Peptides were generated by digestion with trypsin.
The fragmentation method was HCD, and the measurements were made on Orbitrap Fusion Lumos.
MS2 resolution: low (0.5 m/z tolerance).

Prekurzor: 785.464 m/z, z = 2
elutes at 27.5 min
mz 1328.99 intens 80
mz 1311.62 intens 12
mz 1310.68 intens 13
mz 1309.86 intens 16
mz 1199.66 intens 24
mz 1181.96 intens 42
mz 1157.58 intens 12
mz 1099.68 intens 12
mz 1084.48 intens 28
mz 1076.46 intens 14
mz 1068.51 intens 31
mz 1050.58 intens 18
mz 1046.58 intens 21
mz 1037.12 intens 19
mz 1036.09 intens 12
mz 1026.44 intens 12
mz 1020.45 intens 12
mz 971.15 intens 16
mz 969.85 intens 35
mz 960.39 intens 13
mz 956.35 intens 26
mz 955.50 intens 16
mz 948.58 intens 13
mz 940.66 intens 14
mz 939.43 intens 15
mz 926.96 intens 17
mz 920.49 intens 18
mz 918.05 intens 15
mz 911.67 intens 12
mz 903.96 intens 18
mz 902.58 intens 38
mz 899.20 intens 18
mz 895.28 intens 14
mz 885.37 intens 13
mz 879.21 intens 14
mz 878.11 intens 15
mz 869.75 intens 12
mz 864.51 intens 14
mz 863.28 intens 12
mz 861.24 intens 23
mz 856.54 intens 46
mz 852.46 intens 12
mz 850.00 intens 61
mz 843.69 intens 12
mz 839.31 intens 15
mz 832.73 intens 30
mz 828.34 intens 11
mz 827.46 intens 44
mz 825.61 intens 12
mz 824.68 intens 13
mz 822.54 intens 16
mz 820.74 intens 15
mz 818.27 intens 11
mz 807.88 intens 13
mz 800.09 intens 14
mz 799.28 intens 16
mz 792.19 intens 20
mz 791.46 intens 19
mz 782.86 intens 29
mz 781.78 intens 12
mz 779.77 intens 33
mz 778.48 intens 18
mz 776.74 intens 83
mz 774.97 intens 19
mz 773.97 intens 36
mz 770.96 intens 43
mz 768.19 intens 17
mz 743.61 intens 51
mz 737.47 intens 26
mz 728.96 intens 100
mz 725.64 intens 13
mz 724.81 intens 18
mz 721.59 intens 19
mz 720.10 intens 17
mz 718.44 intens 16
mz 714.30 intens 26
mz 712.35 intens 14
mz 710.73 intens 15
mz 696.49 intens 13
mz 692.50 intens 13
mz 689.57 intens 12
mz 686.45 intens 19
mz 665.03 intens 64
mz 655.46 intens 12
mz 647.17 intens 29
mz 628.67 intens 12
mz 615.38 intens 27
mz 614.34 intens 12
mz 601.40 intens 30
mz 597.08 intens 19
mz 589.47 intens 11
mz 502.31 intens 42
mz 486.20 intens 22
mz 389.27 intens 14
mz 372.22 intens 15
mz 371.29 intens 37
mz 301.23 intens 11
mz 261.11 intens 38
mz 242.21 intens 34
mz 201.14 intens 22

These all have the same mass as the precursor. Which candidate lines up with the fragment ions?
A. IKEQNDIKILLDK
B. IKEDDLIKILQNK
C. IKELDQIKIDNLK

IKEDDLIKILQNK, candidate B.

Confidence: very high
Annotated peaks:
m/z 242.21: b2
m/z 261.11: y2
m/z 371.29: b3
m/z 389.27: y3
m/z 486.20: b4
m/z 502.31: y4
m/z 601.40: b5
m/z 615.38: y5
m/z 665.03: y11 2+
m/z 714.30: b6
m/z 728.96: y12 2+
m/z 743.61: y6
m/z 776.74: p-H2O 2+
m/z 827.46: b7
m/z 828.34: b7 isotope
m/z 856.54: y7
m/z 955.50: b8
m/z 969.85: y8
m/z 1050.58: b9-H2O
m/z 1068.51: b9
m/z 1181.96: b10
m/z 1199.66: y10
m/z 1309.86: b11
m/z 1310.68: b11 isotope
m/z 1328.99: y11